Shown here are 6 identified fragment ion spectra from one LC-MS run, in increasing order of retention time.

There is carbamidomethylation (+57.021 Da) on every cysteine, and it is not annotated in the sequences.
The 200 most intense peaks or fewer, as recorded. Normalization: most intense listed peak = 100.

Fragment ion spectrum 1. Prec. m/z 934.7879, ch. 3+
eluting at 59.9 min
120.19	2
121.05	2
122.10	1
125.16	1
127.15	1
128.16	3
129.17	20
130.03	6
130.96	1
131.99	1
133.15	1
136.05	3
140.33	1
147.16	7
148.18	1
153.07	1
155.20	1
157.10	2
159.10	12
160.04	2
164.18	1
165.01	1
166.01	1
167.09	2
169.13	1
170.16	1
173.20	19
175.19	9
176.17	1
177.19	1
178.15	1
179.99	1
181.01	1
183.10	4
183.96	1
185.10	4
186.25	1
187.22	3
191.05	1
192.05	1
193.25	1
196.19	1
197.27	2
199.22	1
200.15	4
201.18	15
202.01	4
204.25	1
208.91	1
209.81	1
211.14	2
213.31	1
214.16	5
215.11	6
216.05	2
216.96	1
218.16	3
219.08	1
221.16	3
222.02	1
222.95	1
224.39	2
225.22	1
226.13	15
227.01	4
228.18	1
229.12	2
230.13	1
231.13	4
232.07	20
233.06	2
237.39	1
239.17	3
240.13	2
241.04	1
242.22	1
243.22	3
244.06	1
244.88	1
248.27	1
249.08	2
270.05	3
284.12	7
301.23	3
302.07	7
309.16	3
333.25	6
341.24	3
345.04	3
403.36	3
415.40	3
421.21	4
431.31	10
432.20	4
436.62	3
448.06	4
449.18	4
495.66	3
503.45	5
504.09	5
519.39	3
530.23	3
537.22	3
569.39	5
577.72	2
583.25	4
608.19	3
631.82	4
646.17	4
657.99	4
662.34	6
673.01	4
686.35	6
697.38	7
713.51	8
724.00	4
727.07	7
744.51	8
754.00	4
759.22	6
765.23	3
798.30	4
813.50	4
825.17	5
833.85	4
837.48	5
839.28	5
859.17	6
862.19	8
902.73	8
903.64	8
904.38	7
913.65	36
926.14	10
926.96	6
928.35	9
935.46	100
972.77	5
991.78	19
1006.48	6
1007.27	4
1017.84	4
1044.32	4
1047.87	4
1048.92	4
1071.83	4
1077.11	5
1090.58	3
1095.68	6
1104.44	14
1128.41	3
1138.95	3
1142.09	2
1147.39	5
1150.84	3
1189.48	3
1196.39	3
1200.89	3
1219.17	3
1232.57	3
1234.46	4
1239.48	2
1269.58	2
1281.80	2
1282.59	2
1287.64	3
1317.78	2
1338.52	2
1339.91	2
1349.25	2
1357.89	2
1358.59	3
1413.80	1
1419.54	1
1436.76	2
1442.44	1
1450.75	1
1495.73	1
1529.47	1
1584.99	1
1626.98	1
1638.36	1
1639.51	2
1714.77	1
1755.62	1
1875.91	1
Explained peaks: 147.16 [y1 +K], 333.25 [y2 +W], 167.09 [y2(2+)], 798.30 [y6], 1006.48 [y8 +HA], 504.09 [y8(2+)], 569.39 [y9(2+) +M], 1281.80 [y11 +SG], 1338.52 [y12 +G], 727.07 [y13(2+) +N], 991.78 [y18(2+)], 1104.44 [y20(2+) +PK], 201.18 [b2 +TV], 302.07 [b3 +T], 833.85 [b16(2+)], 1071.83 [b20(2+)], 129.17 [y1-H2O], 183.10 [b2-H2O], 284.12 [b3-H2O], 431.31 [b4-H2O], 724.00 [b13-H2O(2+)], 173.20 [a2], 120.19 [Imm-F], 159.10 [Imm-W], 432.20 [b4-H2O iso1]
Shortlist:
1. TVTFM[+15.9949]PKPLFGDNGSGMHAHQSLWK - high, 95%
Mass error: +0.0 ppm

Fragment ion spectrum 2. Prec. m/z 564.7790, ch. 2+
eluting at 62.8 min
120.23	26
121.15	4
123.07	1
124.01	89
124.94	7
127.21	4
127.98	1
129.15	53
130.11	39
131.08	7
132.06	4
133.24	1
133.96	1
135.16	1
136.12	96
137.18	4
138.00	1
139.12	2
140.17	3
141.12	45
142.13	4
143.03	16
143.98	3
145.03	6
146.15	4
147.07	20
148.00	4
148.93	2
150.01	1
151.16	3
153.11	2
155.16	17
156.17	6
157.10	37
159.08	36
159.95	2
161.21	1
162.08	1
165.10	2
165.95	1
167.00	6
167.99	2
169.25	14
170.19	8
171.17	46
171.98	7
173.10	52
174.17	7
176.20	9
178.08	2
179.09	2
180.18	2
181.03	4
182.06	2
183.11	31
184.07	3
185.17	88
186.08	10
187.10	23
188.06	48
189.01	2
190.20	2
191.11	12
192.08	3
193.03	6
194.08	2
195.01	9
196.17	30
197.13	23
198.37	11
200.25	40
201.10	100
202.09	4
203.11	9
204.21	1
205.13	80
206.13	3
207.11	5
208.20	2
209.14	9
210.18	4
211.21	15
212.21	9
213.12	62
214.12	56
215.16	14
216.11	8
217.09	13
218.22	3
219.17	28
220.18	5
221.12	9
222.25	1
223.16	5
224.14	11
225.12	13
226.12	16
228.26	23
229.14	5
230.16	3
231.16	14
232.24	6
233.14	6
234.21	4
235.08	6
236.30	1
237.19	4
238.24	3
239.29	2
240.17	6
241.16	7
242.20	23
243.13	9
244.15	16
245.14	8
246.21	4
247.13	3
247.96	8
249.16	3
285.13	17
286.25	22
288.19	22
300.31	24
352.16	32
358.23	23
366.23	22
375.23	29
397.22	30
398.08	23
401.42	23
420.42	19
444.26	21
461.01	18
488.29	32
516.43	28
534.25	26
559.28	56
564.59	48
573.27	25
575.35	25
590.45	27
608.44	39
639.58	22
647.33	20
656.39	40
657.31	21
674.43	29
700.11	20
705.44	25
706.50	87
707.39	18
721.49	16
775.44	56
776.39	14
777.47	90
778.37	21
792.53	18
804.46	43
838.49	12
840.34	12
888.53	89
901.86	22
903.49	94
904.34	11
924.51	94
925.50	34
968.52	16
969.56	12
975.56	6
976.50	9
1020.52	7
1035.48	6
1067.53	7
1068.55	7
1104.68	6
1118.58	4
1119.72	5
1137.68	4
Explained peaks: 375.23 [y3 +AER], 488.29 [y4 +I], 559.28 [y5 +A], 706.50 [y6 +F], 777.47 [y7 +A], 924.51 [y8 +F], 205.13 [b2 +GM[+15.9949]], 352.16 [b3 +F], 157.10 [y1-H2O], 358.23 [y3-NH3], 187.10 [b2-H2O], 120.23 [Imm-F], 707.39 [y6 iso1], 778.37 [y7 iso1], 925.50 [y8 iso1]
Shortlist:
1. GM[+15.9949]FAFAIAER - high, 90%
Mass error: +0.1 ppm

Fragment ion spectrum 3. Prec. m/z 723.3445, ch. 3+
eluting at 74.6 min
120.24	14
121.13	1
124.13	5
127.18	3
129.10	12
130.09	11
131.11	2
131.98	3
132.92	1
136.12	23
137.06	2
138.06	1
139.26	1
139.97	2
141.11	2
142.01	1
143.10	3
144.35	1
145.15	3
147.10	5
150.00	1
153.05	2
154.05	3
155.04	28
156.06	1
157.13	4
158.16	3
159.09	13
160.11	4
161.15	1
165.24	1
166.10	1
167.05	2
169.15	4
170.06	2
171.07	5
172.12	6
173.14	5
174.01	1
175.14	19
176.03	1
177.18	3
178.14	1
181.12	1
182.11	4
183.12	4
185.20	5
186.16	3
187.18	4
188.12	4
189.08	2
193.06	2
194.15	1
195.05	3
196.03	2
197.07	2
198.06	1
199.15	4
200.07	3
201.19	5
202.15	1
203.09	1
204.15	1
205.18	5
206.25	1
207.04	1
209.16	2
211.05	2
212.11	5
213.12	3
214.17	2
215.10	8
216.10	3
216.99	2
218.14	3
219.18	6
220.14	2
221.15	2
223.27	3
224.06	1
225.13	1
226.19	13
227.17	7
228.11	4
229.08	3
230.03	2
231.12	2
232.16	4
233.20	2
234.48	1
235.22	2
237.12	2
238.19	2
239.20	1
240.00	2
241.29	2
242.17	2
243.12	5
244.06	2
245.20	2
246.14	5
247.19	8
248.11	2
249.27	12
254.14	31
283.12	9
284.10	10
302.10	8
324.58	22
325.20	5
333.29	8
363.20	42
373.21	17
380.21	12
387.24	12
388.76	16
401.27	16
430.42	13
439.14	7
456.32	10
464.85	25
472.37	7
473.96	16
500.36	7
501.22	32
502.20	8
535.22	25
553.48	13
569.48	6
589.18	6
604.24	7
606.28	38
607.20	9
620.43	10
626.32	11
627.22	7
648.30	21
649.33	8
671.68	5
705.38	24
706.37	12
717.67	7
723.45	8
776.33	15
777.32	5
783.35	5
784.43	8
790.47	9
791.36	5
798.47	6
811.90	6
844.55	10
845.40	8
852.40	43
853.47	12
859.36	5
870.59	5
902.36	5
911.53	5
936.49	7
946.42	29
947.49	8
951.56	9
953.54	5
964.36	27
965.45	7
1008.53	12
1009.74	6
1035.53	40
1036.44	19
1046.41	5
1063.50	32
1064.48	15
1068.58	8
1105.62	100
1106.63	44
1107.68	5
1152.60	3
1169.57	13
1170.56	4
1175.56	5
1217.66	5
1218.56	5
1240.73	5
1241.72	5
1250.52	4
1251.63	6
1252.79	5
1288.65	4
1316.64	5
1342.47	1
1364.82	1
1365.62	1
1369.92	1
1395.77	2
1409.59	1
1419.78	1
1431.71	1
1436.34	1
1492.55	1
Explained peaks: 175.14 [y1 +R], 232.16 [y2 +G], 363.20 [y3 +M], 535.22 [y5 +GD], 606.28 [y6 +A], 705.38 [y7 +V], 852.40 [y8 +F], 951.56 [y9 +V], 1008.53 [y10 +G], 1105.62 [y11 +P], 553.48 [y11(2+)], 387.24 [b3 +RDD], 501.22 [b4 +N], 648.30 [b5 +F], 324.58 [b5(2+)], 776.33 [b6 +Q], 388.76 [b6(2+)], 964.36 [b8 +TS], 1063.50 [b9 +V], 1217.66 [b11 +PG], 1316.64 [b12 +V], 157.13 [y1-H2O], 215.10 [y2-NH3], 254.14 [b2-H2O], 859.36 [b7-H2O], 946.42 [b8-H2O], 129.10 [a1], 1035.53 [a9], 120.24 [Imm-F], 502.20 [b4 iso1], 607.20 [y6 iso1], 649.33 [b5 iso1], 706.37 [y7 iso1], 777.32 [b6 iso1], 853.47 [y8 iso1], 947.49 [b8-H2O iso1], 965.45 [b8 iso1], 1064.48 [b9 iso1], 1106.63 [y11 iso1]
Shortlist:
1. RDDNFQTSVPGVFVAGDMGR - very high, 99%
Mass error: +0.0 ppm

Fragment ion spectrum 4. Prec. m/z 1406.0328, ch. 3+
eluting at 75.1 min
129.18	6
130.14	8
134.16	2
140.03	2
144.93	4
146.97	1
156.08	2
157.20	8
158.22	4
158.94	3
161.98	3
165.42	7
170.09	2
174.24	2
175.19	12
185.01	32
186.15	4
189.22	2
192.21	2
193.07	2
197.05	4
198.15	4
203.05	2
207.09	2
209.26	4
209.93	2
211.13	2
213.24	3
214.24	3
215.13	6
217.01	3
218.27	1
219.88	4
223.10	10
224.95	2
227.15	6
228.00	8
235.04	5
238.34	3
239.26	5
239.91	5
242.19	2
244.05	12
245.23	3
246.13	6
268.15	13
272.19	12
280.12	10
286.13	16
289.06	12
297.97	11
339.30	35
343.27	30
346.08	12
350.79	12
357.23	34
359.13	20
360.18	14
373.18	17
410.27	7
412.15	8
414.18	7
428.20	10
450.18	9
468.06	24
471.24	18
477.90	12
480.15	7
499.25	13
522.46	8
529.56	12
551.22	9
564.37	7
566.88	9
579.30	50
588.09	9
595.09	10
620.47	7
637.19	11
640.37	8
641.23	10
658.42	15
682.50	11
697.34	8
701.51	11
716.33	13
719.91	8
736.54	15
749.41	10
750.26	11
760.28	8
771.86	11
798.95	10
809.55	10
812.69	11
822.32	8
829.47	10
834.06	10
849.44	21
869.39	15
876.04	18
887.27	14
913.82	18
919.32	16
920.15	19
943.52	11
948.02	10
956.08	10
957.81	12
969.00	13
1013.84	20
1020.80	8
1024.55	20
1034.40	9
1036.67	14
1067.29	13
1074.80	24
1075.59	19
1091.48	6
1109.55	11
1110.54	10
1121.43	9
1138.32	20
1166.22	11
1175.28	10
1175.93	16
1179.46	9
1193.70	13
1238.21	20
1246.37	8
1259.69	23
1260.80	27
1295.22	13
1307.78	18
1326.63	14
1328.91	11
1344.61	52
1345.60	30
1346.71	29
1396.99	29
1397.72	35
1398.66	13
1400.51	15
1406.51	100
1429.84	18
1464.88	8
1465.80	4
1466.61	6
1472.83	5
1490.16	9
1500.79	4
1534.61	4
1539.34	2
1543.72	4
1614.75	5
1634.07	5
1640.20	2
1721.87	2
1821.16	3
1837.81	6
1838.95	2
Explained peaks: 175.19 [y1 +R], 246.13 [y2 +A], 359.13 [y3 +L], 522.46 [y4 +Y], 579.30 [y5 +G], 716.33 [y6 +H], 829.47 [y7 +L], 943.52 [y8 +N], 1074.80 [y9 +M], 1259.69 [y11 +GQ], 1429.84 [y13 +GL], 876.04 [y16(2+) +HAI], 1091.48 [y20(2+)], 1396.99 [y26(2+)], 1490.16 [y28(2+) +SV], 185.01 [b2 +AL], 286.13 [b3 +T], 357.23 [b4 +A], 658.42 [b7 +VSD], 887.27 [b9 +QT], 1024.55 [b10 +H], 1721.87 [b17], 268.15 [b3-H2O], 339.30 [b4-H2O], 640.37 [b7-H2O], 869.39 [b9-H2O]
Shortlist:
1. ALTAVSDQTHITSVPSIEQGNNDSHAIGLGQMNLHGYLAR - very high, 99%
Mass error: -0.0 ppm

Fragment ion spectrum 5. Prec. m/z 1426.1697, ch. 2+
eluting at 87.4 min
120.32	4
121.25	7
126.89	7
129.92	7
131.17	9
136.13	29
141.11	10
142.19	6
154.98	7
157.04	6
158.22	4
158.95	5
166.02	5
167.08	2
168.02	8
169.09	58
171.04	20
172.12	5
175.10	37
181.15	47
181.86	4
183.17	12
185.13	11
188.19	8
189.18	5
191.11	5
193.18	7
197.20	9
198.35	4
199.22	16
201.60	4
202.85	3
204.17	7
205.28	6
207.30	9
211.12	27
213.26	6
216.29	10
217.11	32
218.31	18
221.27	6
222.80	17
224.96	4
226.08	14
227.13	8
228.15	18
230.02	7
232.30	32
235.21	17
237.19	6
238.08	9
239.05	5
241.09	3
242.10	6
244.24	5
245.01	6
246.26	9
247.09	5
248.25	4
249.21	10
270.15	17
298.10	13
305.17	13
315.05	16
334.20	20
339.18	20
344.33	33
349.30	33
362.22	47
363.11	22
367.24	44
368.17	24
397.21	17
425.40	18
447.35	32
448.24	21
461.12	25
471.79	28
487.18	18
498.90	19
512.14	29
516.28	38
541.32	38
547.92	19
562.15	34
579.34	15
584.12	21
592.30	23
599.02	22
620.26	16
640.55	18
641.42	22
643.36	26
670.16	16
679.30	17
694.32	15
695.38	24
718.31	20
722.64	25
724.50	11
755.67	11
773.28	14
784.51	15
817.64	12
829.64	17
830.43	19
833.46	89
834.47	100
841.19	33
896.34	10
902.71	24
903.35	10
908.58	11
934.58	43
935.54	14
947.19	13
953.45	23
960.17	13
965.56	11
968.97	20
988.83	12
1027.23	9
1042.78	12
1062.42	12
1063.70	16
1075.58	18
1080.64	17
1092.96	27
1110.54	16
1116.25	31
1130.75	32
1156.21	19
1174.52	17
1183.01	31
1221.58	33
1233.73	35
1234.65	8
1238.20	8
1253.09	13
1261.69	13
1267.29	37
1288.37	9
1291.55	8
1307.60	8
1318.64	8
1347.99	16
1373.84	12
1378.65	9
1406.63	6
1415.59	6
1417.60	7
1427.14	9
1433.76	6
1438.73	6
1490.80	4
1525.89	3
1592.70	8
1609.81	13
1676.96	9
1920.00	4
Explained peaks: 175.10 [y1 +R], 232.30 [y2 +G], 516.28 [y6], 679.30 [y7 +Y], 833.46 [y9 +PG], 934.58 [y10 +T], 1062.42 [y11 +Q], 1609.81 [y17], 217.11 [b2 +SE], 367.24 [b4-H2O], 718.31 [a7 or y8-H2O], 136.13 [Imm-Y], 935.54 [y10 iso1]
Shortlist:
1. SEPAPTYLYGYGGFQSAQTPGYGGGIGR - high, 90%
Mass error: -0.0 ppm

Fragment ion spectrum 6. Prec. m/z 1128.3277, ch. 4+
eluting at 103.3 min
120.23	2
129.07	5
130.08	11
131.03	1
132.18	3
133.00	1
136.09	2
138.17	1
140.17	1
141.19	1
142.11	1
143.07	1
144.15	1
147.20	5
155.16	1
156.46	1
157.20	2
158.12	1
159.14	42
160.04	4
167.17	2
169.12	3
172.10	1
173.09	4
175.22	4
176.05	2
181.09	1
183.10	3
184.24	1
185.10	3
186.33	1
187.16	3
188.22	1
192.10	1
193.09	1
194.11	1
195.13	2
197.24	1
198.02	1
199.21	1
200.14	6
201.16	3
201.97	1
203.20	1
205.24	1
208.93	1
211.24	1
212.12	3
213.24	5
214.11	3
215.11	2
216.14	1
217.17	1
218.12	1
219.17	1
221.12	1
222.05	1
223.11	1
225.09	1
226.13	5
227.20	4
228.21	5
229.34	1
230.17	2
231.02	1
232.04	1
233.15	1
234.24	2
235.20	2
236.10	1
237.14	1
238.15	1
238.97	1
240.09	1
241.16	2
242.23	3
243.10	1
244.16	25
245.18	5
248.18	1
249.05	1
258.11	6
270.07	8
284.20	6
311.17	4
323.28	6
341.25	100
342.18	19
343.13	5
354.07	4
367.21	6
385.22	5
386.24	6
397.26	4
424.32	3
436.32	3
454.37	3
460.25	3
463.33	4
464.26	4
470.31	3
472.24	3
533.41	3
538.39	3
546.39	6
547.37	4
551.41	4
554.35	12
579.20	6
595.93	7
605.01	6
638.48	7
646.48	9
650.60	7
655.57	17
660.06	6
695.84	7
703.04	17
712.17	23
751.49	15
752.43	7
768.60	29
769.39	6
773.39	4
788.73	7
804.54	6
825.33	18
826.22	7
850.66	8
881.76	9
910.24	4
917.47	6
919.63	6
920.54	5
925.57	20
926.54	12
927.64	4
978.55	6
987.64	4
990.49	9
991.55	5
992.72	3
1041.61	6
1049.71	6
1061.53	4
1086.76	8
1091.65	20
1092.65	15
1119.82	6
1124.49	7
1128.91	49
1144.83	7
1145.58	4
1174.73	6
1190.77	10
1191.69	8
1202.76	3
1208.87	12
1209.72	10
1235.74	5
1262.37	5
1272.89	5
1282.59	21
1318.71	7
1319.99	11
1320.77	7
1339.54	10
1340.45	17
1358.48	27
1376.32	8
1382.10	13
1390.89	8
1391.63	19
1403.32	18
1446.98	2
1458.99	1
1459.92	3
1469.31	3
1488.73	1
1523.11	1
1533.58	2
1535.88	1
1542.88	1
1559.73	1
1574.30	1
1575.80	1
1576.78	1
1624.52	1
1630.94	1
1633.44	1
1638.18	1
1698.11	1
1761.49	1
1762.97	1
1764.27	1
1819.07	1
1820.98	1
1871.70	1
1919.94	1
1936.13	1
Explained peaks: 147.20 [y1 +K], 244.16 [y2 +P], 341.25 [y3 +P], 554.35 [y6 +GGV], 804.54 [y8 +HL], 919.63 [y9 +D], 460.25 [y9(2+)], 990.49 [y10 +A], 1091.65 [y11 +T], 1190.77 [y12 +V], 1318.71 [y13 +Q], 1382.10 [y40(3+)], 367.21 [b3 +RIP], 638.48 [b6 +TGL], 925.57 [b9 +GTE], 463.33 [b9(2+)], 655.57 [b13(2+)], 712.17 [b14(2+) +L], 825.33 [b16(2+) +LL], 881.76 [b17(2+) +L], 1086.76 [b21(2+)], 1208.87 [b23(2+) +DE], 1282.59 [b24(2+) +F], 1339.54 [b25(2+) +D], 1319.99 [b37(3+)], 1390.89 [b40(3+) +GGV], 130.08 [y1-NH3], 323.28 [y3-H2O], 646.48 [b13-H2O(2+)], 703.04 [b14-H2O(2+)], 242.23 [a2], 768.60 [b15(2+) or a8], 120.23 [Imm-F], 159.14 [Imm-W], 920.54 [y9 iso1], 926.54 [b9 iso1], 991.55 [y10 iso1], 1092.65 [y11 iso1], 1191.69 [y12 iso1]
Shortlist:
1. RIPTGLGTEPGETLLLLGDTHDEFDGSIWAQVTADHLGGVPPK - high, 90%
Mass error: +0.0 ppm

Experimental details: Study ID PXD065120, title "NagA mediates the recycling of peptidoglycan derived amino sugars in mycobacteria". Sample source (organism): Mycolicibacterium smegmatis. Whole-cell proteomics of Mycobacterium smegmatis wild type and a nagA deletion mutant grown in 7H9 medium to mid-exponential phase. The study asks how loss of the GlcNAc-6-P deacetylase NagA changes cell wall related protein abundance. Recorded for this sample: material: whole cells; medium: Middlebrook 7H9; time: mid-exponential phase (OD600 0.8); genotype: wild type. The digest was prepared with trypsin. Mass spectrometer used: Orbitrap Fusion. Expect fragment mass errors of up to 0.5 m/z.